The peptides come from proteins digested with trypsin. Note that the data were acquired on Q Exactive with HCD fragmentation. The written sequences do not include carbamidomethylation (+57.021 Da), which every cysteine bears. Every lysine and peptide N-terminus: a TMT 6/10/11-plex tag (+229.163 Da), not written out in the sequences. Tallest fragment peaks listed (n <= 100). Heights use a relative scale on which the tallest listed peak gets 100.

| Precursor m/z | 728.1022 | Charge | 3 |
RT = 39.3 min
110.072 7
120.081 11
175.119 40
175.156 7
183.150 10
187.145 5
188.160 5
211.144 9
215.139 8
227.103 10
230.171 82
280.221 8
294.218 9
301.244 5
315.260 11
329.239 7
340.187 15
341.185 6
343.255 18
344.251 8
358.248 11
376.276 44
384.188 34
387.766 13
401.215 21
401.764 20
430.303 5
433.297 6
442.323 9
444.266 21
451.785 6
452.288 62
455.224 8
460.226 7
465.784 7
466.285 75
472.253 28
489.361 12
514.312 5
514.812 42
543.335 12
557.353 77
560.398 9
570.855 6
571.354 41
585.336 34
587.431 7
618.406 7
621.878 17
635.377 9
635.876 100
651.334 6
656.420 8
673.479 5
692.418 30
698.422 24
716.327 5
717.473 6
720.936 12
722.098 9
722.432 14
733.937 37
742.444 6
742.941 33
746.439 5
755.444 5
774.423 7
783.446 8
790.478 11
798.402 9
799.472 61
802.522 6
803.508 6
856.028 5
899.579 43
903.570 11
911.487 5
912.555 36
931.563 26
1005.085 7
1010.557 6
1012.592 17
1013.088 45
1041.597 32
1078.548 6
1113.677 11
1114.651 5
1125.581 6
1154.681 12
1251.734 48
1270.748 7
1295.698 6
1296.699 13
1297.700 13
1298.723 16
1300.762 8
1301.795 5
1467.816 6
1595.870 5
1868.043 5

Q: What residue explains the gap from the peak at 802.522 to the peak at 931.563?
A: It works out to 129.041, which fits glutamate (E) (residue mass 129.043).

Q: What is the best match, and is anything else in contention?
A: KQSEPLEITLLAPER
How sure: 99%

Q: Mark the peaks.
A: 175.119 is y1; 183.150 is PL-CO internal; 187.145 is IT-CO internal; 211.144 is PL internal; 215.139 is IT internal; 227.103 is EP internal; 230.171 is cleaved tag; 294.218 is b1²⁺; 340.187 is EPL internal; 358.248 is b2²⁺; 384.188 is y3-NH3; 401.215 is y3; 401.764 is b3²⁺; 455.224 is y4-NH3; 466.285 is b4²⁺; 472.253 is y4; 514.812 is b5²⁺; 571.354 is b6²⁺; 585.336 is y5; 587.431 is b1; 635.876 is b7²⁺; 692.418 is b8²⁺; 698.422 is y6; 722.098 is precursor-H2O³⁺; 722.432 is precursor-NH3³⁺; 733.937 is b9-H2O²⁺; 742.941 is b9²⁺; 790.478 is b10-H2O²⁺; 799.472 is y7; 802.522 is b3; 856.028 is b11²⁺; 903.570 is a4; 912.555 is y8; 931.563 is b4; 1041.597 is y9; 1154.681 is y10; 1251.734 is y11; 1270.748 is b7; 1467.816 is y13; 1595.870 is y14
Probable second peptide in the scan: IVDPEIALK, charge 2, m/z 728.47; its peaks: 376.276 is y1; 442.323 is b2; 489.361 is y2; 557.353 is b3; 560.398 is y3; 673.479 is y4; 783.446 is b5; 899.579 is y6; 1113.677 is y8